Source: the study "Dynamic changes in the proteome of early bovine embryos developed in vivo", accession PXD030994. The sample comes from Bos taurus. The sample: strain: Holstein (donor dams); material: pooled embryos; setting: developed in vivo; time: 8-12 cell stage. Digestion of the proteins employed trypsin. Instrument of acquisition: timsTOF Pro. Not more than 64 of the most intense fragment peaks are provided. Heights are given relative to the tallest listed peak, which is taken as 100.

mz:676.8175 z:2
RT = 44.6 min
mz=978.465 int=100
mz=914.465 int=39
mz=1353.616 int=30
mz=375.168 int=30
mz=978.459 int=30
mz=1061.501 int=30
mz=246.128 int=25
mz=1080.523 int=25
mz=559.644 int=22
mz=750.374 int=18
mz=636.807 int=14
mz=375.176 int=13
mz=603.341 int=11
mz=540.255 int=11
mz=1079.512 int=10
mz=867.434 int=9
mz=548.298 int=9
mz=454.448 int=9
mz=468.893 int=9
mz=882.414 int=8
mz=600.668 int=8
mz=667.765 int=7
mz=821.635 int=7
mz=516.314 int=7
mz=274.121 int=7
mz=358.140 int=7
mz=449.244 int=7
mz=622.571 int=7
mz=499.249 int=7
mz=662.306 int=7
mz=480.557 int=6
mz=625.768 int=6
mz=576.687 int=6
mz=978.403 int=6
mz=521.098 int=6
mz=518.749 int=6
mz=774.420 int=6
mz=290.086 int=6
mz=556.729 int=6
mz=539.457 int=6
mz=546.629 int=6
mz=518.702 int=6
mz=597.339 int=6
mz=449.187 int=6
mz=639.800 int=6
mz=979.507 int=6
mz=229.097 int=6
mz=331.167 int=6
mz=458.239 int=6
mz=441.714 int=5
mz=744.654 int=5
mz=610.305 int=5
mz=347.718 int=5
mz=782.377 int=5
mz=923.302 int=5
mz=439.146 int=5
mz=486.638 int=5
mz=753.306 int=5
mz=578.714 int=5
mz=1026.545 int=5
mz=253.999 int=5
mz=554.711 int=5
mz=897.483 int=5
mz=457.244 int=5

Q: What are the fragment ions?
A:
a2	246.128
b2	274.121
b3	375.168
y4	516.314
y9(2+)	540.255
y5	603.341
y6	750.374
y8-CH4SO	914.465
y8	978.465
y9-H2O	1061.501
y9	1079.512

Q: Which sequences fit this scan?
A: C(cam)LTPMM(ox)SEVIR (confidence 98%)

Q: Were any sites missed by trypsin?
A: No missed sites.

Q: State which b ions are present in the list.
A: b2 and b3.